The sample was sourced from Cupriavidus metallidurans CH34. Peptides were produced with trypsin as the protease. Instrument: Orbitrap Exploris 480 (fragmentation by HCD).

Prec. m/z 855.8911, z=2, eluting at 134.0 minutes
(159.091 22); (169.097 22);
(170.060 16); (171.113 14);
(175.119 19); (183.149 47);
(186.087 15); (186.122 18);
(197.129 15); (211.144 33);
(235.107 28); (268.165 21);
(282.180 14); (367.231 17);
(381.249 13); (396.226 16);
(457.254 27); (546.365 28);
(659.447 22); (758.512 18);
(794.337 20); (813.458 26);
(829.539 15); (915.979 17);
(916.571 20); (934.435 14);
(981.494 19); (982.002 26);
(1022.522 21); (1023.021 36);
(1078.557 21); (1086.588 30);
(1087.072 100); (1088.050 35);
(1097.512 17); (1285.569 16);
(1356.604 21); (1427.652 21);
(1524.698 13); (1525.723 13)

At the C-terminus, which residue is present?
Arginine (R)

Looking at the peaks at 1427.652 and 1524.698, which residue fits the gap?
The spacing of 97.046 matches proline (P), whose residue mass is 97.053.

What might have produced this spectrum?
WPAAGMYWMEAELR - very strong, 99%

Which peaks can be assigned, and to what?
159.091: immonium W, 175.119: y1, 934.435: y7, 1097.512: y8, 1285.569: y10, 1356.604: y11, 1427.652: y12, 1524.698: y13

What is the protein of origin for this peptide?
DUF4198 domain-containing protein (Rmet_5638, Q1LBH9), residues 239 to 252.

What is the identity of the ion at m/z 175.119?
m/z 175.119 represents y1, namely the last residue (R), charge 1+.

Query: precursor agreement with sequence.
m/z (calc) = 855.8920; error = -1.0 ppm.